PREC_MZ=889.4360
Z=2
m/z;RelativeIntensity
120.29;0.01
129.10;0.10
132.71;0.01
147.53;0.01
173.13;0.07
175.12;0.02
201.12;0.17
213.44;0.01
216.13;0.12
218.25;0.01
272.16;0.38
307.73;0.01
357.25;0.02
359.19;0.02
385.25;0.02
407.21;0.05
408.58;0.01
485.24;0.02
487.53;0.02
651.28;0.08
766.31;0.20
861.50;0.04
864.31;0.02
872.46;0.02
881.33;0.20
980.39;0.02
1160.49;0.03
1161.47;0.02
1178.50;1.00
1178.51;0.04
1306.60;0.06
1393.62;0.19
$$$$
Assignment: SLAISKPTVN(deam)DEDMTR (99%)
Mods: deamidation on N10
Theoretical neutral mass: 1776.8564 Da
Explained intensity: 89%
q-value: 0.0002
Protein: vesicle-fusing ATPase (LOC113496395, A0A7E5VSR8)
Protein positions: 413-428
Species: Trichoplusia ni
Observed mass: 1776.857 Da
Residues the ladder does not order: S1-L2, P7-T8, E12-D13, M14-T15
Labelled peaks: a2 173.13; y1 175.12; b2 201.12; int(SK) 216.13; b3 272.16; a4 357.25; b4 385.25; y3 407.21; y5 651.28; y6 766.31; y7-NH3 864.31; y7 881.33; y8 980.39; y10-H2O 1160.49; y10-NH3 1161.47; y10 1178.50; y11 1306.60; y12 1393.62

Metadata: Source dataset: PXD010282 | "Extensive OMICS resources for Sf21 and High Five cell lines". Species listed for the study: Spodoptera frugiperda and Trichoplusia ni. The sample: strain: High Five; material: cells; extract: tryptic peptides, high pH reversed-phase prefractionated; method: MaxQuant Andromeda peak list, HCD FTMS. Enzyme used for proteolysis: trypsin. The peak lists were processed by MaxQuant, which moves fragments of known charge to their 1+ m/z.